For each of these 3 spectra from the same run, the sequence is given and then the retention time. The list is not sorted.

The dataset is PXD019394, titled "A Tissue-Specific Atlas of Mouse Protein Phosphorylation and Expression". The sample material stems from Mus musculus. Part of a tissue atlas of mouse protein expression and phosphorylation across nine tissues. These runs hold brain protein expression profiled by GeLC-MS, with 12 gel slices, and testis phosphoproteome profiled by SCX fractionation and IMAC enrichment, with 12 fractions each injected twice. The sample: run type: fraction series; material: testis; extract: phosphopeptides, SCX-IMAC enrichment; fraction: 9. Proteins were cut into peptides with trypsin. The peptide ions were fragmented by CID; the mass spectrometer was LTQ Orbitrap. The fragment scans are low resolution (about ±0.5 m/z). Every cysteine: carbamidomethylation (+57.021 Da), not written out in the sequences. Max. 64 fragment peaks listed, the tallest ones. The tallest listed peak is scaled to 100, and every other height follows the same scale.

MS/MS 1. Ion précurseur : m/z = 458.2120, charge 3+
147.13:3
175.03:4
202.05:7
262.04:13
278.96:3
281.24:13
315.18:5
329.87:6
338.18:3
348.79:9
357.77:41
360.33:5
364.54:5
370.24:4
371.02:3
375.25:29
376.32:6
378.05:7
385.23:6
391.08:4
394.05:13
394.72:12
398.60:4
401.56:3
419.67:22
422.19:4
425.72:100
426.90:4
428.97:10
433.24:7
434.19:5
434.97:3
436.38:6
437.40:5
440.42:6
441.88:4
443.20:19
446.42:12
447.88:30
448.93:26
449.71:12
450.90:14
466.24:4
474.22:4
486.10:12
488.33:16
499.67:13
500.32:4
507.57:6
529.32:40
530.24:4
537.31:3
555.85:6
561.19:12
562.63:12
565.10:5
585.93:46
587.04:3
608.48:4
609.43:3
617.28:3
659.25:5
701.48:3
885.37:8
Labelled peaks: y1 +R = 175.03 | y2 +S = 262.04 | y3 +L = 375.25 | y4 +I = 488.33 | y5 +E = 617.28 | y6 2+ +P = 357.77 | y9 2+ +KDS[+79.9663] = 562.63 | b5 = 659.25 | b7 +PE = 885.37 | b7 2+ = 443.20 | b8 2+ +I = 499.67 | y6-H2O 2+ = 348.79 | b4-H2O = 474.22 | b5-H3PO4 = 561.19 | b5-H3PO4 2+ = 281.24 | b6-H3PO4 2+ = 329.87 | b7-H3PO4 2+ = 394.05 | b8-H3PO4 2+ = 450.90 | b9-H3PO4 2+ = 507.57 | parent-H3PO4 3+ = 425.72 | y3 iso1 = 376.32
Shortlist:
1) [-17.0265]-QHKDS[+79.9663]PEILSR - very high, 99%
Eluted at 31.6 min

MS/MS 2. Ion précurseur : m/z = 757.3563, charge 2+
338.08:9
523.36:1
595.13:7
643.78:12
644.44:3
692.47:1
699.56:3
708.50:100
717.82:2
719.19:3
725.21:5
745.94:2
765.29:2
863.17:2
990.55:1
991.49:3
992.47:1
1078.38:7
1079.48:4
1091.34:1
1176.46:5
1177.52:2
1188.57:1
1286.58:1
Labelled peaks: y2 +YR = 338.08 | y6 = 863.17 | y7 +K = 991.49 | y10 2+ +PVV = 643.78 | b5 = 523.36 | b10 = 1176.46 | y6-H3PO4 = 765.29 | y8-H3PO4 = 992.47 | y9-H3PO4 = 1091.34 | y10-H3PO4 = 1188.57 | b10-H3PO4 = 1078.38 | parent-H3PO4 2+ = 708.50 | b10-H3PO4 iso1 = 1079.48 | b10 iso1 = 1177.52
Shortlist:
1) LNPVVKNES[+79.9663]DYR - very high, 99%
Eluted at 32.5 min

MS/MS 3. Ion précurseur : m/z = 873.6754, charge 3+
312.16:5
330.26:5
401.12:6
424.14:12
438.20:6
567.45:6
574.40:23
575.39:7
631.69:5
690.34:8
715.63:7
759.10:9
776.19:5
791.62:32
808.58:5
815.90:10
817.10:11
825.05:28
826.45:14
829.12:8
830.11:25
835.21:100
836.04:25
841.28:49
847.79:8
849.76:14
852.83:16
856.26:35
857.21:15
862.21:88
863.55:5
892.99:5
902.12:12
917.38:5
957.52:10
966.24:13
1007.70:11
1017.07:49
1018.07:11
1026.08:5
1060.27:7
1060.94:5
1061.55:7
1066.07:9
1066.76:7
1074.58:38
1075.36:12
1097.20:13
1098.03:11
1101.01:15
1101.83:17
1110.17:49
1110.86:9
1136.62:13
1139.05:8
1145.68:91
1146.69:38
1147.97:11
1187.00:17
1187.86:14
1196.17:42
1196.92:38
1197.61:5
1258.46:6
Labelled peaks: y8 = 690.34 | y12 2+ = 574.40 | y13 2+ +D = 631.69 | y14 2+ +S[+79.9663] = 715.63 | y17 2+ +DEE = 902.12 | y18 2+ +E = 966.24 | y19 2+ +T = 1017.07 | y20 2+ +D = 1074.58 | y21 2+ +A = 1110.17 | y22 2+ +A = 1145.68 | y23 2+ +T = 1196.17 | b3 +NNT = 330.26 | y17-H3PO4 2+ = 852.83 | y17-H2O 2+ = 892.99 | y18-H3PO4 2+ = 917.38 | y21-H3PO4 2+ = 1060.94 | y23-H2O 2+ = 1187.00 | b3-H2O = 312.16 | parent-H3PO4 3+ = 841.28
Shortlist:
1) NNTAADTEDEES[+79.9663]DGEDRGGGTSGVR - very high, 98%
Eluted at 25.8 min